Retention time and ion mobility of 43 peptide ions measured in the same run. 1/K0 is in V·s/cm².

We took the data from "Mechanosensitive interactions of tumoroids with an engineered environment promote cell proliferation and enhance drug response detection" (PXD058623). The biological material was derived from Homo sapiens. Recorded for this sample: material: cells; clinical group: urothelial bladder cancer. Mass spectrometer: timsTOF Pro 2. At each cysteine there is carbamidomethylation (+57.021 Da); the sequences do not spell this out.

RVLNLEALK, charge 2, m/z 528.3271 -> 1/K0 0.844, RT 22.3 min
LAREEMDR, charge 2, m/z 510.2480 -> 1/K0 0.803, RT 6.6 min
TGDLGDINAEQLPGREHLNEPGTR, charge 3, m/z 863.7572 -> 1/K0 1.036, RT 22.7 min
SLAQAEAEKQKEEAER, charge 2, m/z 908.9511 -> 1/K0 1.104, RT 8.7 min
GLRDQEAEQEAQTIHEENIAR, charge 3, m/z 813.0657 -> 1/K0 0.992, RT 17.4 min
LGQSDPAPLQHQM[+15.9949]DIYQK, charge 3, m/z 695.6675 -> 1/K0 0.841, RT 17.0 min
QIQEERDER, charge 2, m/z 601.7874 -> 1/K0 0.845, RT 5.3 min
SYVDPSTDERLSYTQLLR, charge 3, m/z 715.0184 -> 1/K0 0.860, RT 31.7 min
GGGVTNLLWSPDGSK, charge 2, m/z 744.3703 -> 1/K0 0.957, RT 32.6 min
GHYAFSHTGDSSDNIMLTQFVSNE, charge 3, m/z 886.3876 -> 1/K0 0.925, RT 33.4 min
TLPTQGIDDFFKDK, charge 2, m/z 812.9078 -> 1/K0 1.072, RT 33.2 min
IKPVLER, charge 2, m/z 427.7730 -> 1/K0 0.765, RT 12.5 min
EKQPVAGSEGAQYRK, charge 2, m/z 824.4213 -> 1/K0 1.008, RT 6.5 min
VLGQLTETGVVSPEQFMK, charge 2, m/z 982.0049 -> 1/K0 1.133, RT 36.0 min
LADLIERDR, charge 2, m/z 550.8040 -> 1/K0 0.859, RT 16.1 min
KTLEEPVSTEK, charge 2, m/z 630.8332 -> 1/K0 0.911, RT 8.8 min
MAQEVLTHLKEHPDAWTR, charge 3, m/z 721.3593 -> 1/K0 0.940, RT 23.6 min
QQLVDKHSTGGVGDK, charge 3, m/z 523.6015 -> 1/K0 0.766, RT 6.8 min
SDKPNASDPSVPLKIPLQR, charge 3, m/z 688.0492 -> 1/K0 0.890, RT 25.6 min
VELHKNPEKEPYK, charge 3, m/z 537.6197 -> 1/K0 0.811, RT 7.1 min
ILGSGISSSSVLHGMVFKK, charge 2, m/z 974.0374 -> 1/K0 1.239, RT 30.2 min
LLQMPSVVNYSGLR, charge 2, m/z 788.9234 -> 1/K0 1.012, RT 35.5 min
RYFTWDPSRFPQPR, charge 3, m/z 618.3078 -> 1/K0 0.843, RT 29.0 min
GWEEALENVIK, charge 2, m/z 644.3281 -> 1/K0 0.943, RT 39.2 min
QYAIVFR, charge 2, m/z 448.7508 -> 1/K0 0.789, RT 26.6 min
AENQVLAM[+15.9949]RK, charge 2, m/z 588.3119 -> 1/K0 0.862, RT 7.6 min
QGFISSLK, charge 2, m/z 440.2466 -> 1/K0 0.775, RT 22.8 min
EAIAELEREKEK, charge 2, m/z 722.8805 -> 1/K0 0.969, RT 11.3 min
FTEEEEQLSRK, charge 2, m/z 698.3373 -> 1/K0 0.945, RT 10.9 min
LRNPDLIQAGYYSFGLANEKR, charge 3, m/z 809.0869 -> 1/K0 1.023, RT 31.8 min
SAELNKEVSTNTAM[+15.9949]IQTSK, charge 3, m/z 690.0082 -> 1/K0 0.899, RT 14.4 min
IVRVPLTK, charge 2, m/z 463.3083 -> 1/K0 0.815, RT 15.1 min
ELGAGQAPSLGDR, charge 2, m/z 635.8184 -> 1/K0 0.883, RT 17.2 min
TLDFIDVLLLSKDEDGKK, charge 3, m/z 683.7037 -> 1/K0 0.875, RT 39.8 min
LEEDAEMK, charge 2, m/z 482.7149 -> 1/K0 0.773, RT 9.6 min
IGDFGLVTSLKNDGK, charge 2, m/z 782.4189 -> 1/K0 1.059, RT 29.9 min
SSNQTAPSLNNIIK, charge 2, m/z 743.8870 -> 1/K0 0.965, RT 26.8 min
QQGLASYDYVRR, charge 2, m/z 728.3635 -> 1/K0 0.993, RT 16.8 min
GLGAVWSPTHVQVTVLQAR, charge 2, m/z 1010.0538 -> 1/K0 1.177, RT 33.3 min
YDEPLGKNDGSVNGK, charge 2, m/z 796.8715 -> 1/K0 0.980, RT 10.8 min
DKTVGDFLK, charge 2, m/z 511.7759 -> 1/K0 0.814, RT 21.1 min
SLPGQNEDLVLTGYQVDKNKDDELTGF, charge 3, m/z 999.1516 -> 1/K0 1.008, RT 34.8 min
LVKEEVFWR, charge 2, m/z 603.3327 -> 1/K0 0.908, RT 24.4 min